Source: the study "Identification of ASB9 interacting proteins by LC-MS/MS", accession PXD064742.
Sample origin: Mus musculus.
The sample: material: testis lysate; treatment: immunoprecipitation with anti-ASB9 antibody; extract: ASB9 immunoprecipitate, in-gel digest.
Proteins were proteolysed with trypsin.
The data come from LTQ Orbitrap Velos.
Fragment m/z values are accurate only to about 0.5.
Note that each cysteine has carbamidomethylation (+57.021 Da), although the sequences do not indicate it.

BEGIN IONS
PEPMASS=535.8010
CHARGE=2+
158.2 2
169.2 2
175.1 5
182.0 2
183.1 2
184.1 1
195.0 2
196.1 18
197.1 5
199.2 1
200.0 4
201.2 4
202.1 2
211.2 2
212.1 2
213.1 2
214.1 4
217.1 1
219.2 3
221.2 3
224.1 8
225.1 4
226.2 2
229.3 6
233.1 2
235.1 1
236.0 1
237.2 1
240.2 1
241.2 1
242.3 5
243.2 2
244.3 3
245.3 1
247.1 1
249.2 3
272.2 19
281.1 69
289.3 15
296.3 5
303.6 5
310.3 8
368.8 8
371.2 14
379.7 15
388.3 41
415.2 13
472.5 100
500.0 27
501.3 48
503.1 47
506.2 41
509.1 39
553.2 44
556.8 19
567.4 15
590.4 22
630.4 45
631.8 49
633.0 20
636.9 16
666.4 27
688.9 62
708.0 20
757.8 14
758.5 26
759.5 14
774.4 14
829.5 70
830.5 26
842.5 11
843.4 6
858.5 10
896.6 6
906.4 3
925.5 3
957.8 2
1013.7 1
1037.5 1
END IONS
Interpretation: QLAQELVNR
Probability: 0.99
Molecular formula: C45H79N15O15
Share of listed intensity explained: 34%
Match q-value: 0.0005
From protein: RIMS-binding protein 3 (Rimbp3, Q3V0F0)
Species: Mus musculus
Order not shown by the fragments: Q1-L2
Fragment assignments: 175.1: y1+, 289.3: y2+, 388.3: y3+, 501.3: y4+, 630.4: y5+, 758.5: y6+, 379.7: y6++, 829.5: y7+, 415.2: y7++, 242.3: b2+, 896.6: b8+, 272.2: y2-NH3+, 925.5: y8-NH3+, 224.1: b2-H2O+, 296.3: b3-NH3+, 666.4: b6-NH3+, 214.1: a2+, 759.5: y6+ 13C, 830.5: y7+ 13C